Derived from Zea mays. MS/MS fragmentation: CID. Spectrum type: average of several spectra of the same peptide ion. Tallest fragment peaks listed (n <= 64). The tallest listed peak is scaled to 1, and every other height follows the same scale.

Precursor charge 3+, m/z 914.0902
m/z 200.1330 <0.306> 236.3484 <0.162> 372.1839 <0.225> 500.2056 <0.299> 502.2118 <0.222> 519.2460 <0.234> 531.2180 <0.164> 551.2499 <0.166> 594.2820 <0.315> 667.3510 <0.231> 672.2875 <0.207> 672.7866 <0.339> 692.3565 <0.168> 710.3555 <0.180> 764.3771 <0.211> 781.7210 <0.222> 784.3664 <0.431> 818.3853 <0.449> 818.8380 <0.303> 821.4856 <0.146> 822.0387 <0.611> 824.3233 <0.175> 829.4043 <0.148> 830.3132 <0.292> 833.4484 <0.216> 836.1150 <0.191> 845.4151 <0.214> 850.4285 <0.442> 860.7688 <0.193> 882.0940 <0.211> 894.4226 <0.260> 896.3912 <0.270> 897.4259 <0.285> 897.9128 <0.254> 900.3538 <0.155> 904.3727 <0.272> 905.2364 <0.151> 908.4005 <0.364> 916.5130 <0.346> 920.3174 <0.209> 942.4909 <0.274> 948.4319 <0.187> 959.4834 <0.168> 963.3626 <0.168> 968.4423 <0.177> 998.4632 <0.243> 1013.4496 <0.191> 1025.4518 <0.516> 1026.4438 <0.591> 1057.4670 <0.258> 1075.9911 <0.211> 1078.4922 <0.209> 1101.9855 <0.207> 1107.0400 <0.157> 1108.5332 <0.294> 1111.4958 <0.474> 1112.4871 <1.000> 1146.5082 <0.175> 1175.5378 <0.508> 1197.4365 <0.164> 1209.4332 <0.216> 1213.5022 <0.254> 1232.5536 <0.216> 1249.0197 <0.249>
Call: FENKPVNIYYEEHEQEVAENMK [90%]
Modified residues: none; Chemical formula: C121H178N30O41S; Theoretical neutral mass: 2739.2486 Da; Share of listed intensity explained: 28%; Stretches of unproven order: F1-E2, P5-V6, Y9-E11, E12-E14, Q15-E16, V17-K22
Peak identities: 948.4319 (y8+); 672.2875 (y11++ +EHE); 1013.4496 (y16++); 1111.4958 (y18++ +PV); 1175.5378 (y19++ +K); 1232.5536 (y20++ +N); 822.0387 (y20+++); 519.2460 (b4+); 829.4043 (b7+ +PVN); 942.4909 (b8+ +I); 1025.4518 (b16++); 502.2118 (b4-NH3+); 1101.9855 (b18-NH3++); 908.4005 (precursor-NH3+++); 372.1839 (int(ENK)); 672.7866 (y11++ iso1)